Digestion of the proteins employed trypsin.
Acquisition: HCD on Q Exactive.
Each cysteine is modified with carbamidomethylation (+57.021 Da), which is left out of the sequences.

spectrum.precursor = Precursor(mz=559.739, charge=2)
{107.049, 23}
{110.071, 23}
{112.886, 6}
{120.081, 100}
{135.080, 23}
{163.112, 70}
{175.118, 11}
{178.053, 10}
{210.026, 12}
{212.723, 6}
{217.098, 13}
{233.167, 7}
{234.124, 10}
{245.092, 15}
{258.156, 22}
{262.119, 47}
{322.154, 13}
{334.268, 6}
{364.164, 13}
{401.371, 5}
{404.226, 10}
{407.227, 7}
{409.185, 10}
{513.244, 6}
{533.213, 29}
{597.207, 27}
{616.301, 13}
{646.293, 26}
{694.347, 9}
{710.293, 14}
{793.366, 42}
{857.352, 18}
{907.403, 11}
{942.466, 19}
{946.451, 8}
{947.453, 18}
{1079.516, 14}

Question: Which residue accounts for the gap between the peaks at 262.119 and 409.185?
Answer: The gap equals 147.066 and corresponds to phenylalanine (F), which has a residue mass of 147.068.

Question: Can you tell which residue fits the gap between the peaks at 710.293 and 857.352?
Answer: The match is phenylalanine (F): gap 147.059, residue mass 147.068.

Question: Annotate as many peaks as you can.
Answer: Imm-F at 120.081, y1 at 175.118, a2 at 234.124, b2-NH3 at 245.092, y2-CH4SO at 258.156, b2 at 262.119, y2 at 322.154, b3 at 409.185, y4-CH4SO at 533.213, y4 at 597.207, y5-CH4SO at 646.293, y5 at 710.293, y6-CH4SO at 793.366, y6 at 857.352, y7-CH4SO at 907.403

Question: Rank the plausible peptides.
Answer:
1. FNFLCDM(+15.99)R (99%)

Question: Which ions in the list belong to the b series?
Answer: b2 and b3.

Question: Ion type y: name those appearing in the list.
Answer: y1, y2, y4, y5 and y6.

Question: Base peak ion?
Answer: The m/z 120.081 peak is Imm-F, meaning the immonium ion of phenylalanine.